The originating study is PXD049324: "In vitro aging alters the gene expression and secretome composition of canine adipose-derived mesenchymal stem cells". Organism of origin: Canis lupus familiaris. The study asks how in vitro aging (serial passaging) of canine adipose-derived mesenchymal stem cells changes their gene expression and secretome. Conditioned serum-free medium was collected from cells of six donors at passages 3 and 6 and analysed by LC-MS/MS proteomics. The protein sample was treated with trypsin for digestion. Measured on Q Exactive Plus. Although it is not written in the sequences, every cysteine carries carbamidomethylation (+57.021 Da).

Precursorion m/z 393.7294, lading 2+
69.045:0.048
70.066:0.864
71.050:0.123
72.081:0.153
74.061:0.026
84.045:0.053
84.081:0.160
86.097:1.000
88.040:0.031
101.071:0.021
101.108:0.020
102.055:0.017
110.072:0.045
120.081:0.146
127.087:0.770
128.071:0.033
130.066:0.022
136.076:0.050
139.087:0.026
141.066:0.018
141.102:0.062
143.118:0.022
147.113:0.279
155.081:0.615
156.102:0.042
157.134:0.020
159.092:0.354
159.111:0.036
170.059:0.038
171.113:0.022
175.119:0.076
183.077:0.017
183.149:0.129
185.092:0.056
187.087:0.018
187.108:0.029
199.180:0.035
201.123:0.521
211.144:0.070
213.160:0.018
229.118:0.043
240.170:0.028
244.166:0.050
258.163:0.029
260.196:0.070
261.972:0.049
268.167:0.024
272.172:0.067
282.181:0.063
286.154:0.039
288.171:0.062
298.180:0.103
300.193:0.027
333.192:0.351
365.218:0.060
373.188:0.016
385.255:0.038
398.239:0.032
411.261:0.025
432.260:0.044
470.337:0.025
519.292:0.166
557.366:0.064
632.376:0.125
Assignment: GPLSVWK
Confidence: high, 99%
Other candidates: none in contention
PTMs: none
Calculated monoisotopic mass: 785.4436 Da
Precursor error: +0.9 ppm
Protein's organism: Canis lupus
Precursor neutral mass: 785.444 Da
Labelled peaks:
| m/z | ion |
|---|---|
| 70.07 | immonium P |
| 72.08 | immonium V |
| 84.08 | immonium K-NH3 |
| 86.10 | immonium L/I |
| 101.11 | immonium K |
| 127.09 | a(2) |
| 147.11 | y(1) |
| 155.08 | b(2) |
| 159.09 | immonium W |
| 159.11 | int(SV-CO) |
| 183.15 | int(PL-CO) |
| 187.11 | int(SV) |
| 201.12 | int(LS) |
| 211.14 | int(PL) |
| 240.17 | a(3) |
| 268.17 | b(3) |
| 282.18 | int(LSV-H2O) |
| 286.15 | int(VW) |
| 300.19 | int(LSV) |
| 333.19 | y(2) |
| 365.22 | y(6)^2+ |
| 373.19 | int(SVW) |
| 432.26 | y(3) |
| 519.29 | y(4) |
| 632.38 | y(5) |